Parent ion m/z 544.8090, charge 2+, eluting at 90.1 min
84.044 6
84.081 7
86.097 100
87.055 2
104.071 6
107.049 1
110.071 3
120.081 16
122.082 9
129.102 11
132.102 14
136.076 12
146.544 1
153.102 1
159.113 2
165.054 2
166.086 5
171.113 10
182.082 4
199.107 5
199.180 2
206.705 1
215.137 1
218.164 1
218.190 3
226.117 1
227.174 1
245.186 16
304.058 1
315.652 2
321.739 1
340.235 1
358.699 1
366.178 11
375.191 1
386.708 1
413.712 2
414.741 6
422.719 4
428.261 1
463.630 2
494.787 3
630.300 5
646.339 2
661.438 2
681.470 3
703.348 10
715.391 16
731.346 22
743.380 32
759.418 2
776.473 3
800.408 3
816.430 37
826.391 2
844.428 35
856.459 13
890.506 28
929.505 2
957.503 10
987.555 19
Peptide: TPNDRFILL (confidence 99%)
PTMs: none | Monoisotopic mass: 1087.6026 Da | Mass error: +0.8 ppm | Matched intensity: 73% | Bonds covered: 7 of 8 | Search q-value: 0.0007 | Protein match: Integrin-linked kinase-associated serine/threonine phosphatase 2C (ILKAP, Q9H0C8) | Protein positions: 315-323 | Precursor neutral mass: 1087.603 Da
Explained peaks:
86.097  Imm-L/I
816.430  a7
844.428  b7
743.380  int PNDRFI
890.506  y7
731.346  b6
987.555  y8
120.081  Imm-F
245.186  y2
132.102  y1
366.178  b6++
171.113  a2
703.348  a6
957.503  b8
199.107  b2
630.300  int PNDRF
422.719  b7++
776.473  y6
661.438  y5
87.055  Imm-N
413.712  b7-H2O++
227.174  y2-H2O

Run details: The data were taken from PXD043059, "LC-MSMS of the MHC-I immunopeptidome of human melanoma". Origin (species): Homo sapiens. Conditions of this sample: extract: MHC class I immunoprecipitated peptides. Keep in mind that nobody digested this sample with a protease before measuring it. The data come from orbitrap.